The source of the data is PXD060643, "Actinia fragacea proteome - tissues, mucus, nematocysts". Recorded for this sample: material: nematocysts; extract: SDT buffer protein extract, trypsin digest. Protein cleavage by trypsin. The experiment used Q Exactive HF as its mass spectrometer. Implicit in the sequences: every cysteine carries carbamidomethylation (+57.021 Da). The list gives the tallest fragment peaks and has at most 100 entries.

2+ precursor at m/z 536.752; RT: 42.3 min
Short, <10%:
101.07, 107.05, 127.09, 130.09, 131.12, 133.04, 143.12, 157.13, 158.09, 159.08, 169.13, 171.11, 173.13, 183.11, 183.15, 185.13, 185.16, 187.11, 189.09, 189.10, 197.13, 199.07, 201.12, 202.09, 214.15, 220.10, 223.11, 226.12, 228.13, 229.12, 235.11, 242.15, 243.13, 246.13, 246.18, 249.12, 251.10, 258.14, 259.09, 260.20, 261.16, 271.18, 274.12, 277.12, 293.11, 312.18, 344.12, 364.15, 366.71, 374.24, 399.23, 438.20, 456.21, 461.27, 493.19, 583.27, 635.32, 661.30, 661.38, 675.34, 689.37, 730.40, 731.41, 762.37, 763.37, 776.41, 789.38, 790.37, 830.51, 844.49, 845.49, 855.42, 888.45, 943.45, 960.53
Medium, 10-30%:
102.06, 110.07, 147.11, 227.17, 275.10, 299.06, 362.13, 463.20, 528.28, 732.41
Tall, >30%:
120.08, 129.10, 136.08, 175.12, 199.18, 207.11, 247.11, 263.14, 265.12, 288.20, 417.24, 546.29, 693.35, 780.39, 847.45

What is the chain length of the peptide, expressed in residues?
Residue count: 8.

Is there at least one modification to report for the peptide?
Nope.

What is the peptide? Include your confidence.
EYSFEEIR (0.99)

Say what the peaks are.
175.12 [y1]; 288.20 [y2]; 417.24 [y3]; 546.29 [y4]; 693.35 [y5]; 780.39 [y6]; 943.45 [y7]; 293.11 [b2]; 158.09 [y1-NH3]; 271.18 [y2-NH3]; 399.23 [y3-H2O]; 528.28 [y4-H2O]; 675.34 [y5-H2O]; 762.37 [y6-H2O]; 275.10 [b2-H2O]; 362.13 [b3-H2O]; 102.06 [a1]; 265.12 [a2]; 207.11 [internal SF-CO]; 223.11 [internal YS-CO]; 235.11 [internal SF]; 243.13 [internal EI]; 249.12 [internal FE-CO]; 251.10 [internal YS]; 259.09 [internal EE]; 277.12 [internal FE]; 364.15 [internal SFE]; 493.19 [internal SFEE]; 120.08 [immonium F]; 136.08 [immonium Y]